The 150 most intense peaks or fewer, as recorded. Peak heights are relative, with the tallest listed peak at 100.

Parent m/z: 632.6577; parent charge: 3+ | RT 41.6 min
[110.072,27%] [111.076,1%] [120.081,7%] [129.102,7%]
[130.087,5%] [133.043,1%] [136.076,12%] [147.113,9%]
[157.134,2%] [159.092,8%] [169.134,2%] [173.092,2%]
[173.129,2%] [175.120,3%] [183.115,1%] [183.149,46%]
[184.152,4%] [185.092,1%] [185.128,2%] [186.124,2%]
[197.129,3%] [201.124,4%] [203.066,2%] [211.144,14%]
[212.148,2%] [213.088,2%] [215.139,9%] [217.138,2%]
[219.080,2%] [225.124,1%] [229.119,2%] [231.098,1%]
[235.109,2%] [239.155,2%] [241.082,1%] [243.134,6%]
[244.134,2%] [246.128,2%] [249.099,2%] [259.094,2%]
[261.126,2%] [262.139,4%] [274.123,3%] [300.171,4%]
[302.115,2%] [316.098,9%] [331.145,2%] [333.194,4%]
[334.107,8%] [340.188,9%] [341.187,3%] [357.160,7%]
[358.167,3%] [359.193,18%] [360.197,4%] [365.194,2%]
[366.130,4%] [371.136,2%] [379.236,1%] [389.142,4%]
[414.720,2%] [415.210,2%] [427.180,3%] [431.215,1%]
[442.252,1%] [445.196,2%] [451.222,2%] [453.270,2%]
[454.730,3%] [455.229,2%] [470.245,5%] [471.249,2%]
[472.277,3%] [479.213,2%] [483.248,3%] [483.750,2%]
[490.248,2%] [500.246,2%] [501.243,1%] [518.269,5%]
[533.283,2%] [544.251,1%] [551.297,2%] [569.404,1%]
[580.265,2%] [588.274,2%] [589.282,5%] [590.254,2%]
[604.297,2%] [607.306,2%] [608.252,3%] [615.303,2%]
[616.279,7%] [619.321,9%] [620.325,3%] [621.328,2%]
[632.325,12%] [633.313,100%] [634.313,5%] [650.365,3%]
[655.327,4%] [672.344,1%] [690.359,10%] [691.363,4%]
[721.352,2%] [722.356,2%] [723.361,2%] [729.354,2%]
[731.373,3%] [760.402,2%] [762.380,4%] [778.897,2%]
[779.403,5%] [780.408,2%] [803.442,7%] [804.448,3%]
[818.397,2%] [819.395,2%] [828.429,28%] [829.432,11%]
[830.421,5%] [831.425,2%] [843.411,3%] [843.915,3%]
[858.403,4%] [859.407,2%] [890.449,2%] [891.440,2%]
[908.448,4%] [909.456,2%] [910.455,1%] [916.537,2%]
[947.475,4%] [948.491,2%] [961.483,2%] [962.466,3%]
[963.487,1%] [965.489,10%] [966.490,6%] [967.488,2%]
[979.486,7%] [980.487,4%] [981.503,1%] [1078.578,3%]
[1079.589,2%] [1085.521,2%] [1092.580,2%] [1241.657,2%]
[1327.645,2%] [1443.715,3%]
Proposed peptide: PIELSDYIHPVC[+57.0215]LPDK
Confidence: almost certain
PTMs: carbamidomethylation on C12; Monoisotopic mass: 1894.9499 Da; Bonds covered: 12 of 15; Taxon: Bos taurus; Observed mass: 1894.951 Da
Matched peaks: {"110.072": "Imm-H", "111.076": "Imm-H 13C", "129.102": "y1-H2O", "130.087": "y1-NH3", "133.043": "Imm-C(cam)", "136.076": "Imm-Y", "147.113": "y1", "169.134": "internal PV-CO", "173.129": "internal LS-CO", "183.149": "a2", "184.152": "a2 13C", "185.092": "internal PD-CO", "197.129": "internal PV", "201.124": "internal LS", "203.066": "internal SD", "211.144": "b2", "212.148": "b2 13C", "213.088": "internal PD", "215.139": "internal IE-CO", "225.124": "internal IE-H2O", "243.134": "internal IE", "244.134": "y2-H2O", "246.128": "internal C[+57.0215]L-CO", "262.139": "y2", "274.123": "internal C[+57.0215]L", "340.188": "b3", "341.187": "y3-H2O", "357.160": "internal PVC[+57.0215]", "358.167": "internal PVC[+57.0215] 13C", "359.193": "y3", "360.197": "y3 13C", "366.130": "internal SDY", "414.720": "y7++", "445.196": "internal ELSD", "453.270": "b4", "470.245": "internal PVC[+57.0215]L", "471.249": "internal PVC[+57.0215]L 13C", "472.277": "y4", "479.213": "internal LSDY", "483.248": "y8++", "483.750": "y8++ 13C", "655.327": "b6", "722.356": "y12++", "731.373": "y6", "778.897": "y13++", "818.397": "b7", "828.429": "y7", "829.432": "y7 13C", "843.411": "y14++", "843.915": "y14++ 13C", "891.440": "y15-NH3++", "947.475": "y8-H2O", "965.489": "y8", "966.490": "y8 13C", "967.488": "y8 13C2", "1078.578": "y9", "1079.589": "y9 13C", "1241.657": "y10", "1443.715": "y12"}

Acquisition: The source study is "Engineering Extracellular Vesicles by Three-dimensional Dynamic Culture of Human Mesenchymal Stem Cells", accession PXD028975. The specimen is from Homo sapiens. Sample details: strain: primary bone marrow mesenchymal stem cells; material: extracellular vesicles from conditioned medium; treatment: 3D dynamic aggregate culture; medium: alpha-MEM with 10% EV-depleted fetal bovine serum; extract: PEG precipitation, S-trap digest, high pH reversed-phase fractionation. The proteins were cleaved with trypsin. Acquisition instrument: Q Exactive HF.